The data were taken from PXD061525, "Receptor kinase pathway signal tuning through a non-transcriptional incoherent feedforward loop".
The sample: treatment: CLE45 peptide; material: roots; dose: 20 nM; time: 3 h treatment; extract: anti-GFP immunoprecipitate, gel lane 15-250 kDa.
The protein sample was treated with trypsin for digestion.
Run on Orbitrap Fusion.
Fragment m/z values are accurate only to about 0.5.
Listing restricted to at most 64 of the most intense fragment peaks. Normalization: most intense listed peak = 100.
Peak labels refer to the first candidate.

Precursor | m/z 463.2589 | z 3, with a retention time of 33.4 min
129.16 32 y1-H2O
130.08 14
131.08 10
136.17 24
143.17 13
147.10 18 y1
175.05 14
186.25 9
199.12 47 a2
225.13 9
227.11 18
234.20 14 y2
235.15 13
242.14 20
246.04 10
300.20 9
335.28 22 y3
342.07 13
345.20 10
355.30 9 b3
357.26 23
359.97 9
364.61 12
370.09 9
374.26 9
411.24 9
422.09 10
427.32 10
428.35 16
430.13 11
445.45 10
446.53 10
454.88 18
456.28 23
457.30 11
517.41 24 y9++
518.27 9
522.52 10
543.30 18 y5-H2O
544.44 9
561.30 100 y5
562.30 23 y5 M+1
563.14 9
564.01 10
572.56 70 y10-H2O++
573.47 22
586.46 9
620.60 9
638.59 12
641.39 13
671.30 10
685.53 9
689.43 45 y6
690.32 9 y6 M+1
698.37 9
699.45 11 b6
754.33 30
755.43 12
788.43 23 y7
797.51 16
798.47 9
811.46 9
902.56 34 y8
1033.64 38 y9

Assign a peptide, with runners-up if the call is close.
ILQMNVKPETSK [very strong]